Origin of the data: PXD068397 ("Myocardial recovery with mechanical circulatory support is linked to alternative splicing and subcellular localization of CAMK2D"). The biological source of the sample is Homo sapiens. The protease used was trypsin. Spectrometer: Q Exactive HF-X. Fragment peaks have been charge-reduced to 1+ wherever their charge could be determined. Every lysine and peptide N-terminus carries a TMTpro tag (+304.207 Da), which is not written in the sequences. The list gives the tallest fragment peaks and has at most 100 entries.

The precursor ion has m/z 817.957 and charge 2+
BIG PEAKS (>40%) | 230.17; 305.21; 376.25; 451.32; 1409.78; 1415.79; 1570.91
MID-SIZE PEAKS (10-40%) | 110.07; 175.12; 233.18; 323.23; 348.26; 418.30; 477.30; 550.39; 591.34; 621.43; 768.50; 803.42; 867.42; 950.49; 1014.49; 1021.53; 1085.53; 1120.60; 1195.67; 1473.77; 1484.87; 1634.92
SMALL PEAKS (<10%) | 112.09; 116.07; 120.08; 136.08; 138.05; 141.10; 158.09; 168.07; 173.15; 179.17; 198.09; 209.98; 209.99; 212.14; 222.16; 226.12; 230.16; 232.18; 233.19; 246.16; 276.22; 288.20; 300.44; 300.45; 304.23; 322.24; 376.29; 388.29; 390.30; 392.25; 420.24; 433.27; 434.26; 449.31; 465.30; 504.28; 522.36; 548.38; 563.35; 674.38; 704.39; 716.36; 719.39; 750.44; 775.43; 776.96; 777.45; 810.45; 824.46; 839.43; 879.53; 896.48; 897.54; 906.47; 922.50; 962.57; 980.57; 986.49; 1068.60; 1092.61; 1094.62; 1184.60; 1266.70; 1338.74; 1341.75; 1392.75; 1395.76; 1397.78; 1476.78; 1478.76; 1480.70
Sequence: ATNM[Oxidation]EFAVK
Probability correct: 99%
Other contenders: none
PTMs: oxidation on M4 | Elemental formula: C60[13C]14H121N13[15N]4O21S | Calculated mass: 1633.8995 Da | Intensity explained: 43% | Protein's organism: Homo sapiens
Assignments:
mz,ion
451.32,y1
305.21,whole tag
376.25,b1
1021.53,b7-CH4SO
950.49,b6-CH4SO
550.39,y2
803.42,b5-CH4SO
1120.60,b8-CH4SO
621.43,y3
348.26,a1
591.34,b3
768.50,y4
477.30,b2
1014.49,b6
1085.53,b7
1195.67,y8-CH4SO
867.42,b5
563.35,a3
674.38,b4-CH4SO
980.57,y6-CH4SO
120.08,Imm-F
1184.60,b8
897.54,y5
449.31,a2
839.43,a5
1094.62,y7-CH4SO
986.49,a6
879.53,y5-H2O